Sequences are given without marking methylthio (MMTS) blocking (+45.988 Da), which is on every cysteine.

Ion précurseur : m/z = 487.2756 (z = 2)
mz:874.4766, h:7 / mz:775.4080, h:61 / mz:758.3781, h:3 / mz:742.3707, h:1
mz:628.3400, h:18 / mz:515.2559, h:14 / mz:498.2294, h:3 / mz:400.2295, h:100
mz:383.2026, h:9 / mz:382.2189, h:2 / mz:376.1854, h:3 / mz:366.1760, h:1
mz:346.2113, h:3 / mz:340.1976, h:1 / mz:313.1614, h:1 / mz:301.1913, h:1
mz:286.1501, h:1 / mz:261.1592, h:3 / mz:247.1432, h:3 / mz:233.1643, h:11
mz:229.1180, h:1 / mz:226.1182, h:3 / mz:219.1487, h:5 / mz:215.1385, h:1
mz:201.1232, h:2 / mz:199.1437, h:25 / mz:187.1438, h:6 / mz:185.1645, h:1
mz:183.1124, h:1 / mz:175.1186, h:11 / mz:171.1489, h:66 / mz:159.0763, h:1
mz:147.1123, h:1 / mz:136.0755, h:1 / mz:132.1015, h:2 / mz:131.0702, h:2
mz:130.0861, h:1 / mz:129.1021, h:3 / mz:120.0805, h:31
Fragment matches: 120.0805 -> imm. F, 171.1489 -> a2, 175.1186 -> y1, 199.1437 -> b2, 201.1232 -> internal-LD-CO, 219.1487 -> internal-VF-CO, 226.1182 -> internal-PQ, 229.1180 -> internal-LD, 233.1643 -> internal-FL-CO, 247.1432 -> internal-VF, 261.1592 -> internal-FL, 286.1501 -> y2-NH3, 346.2113 -> b3, 376.1854 -> internal-FLD, 382.2189 -> y3-H2O, 383.2026 -> y3-NH3, 400.2295 -> y3, 498.2294 -> y4-NH3, 515.2559 -> y4, 628.3400 -> y5, 758.3781 -> y6-NH3, 775.4080 -> y6, 874.4766 -> y7
Candidate peptides:
  VVFLDPQR (0.99)
Elemental formula: C45H72N12O12
Precursor error: -2.7 ppm
Explained intensity: 93%
Bond coverage: 6 of 7
Observed mass: 972.537 Da

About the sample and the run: Sample: Marchantia polymorpha. Digestion enzyme: trypsin. Mass spectrometer Orbitrap Exploris 480, fragmentation HCD.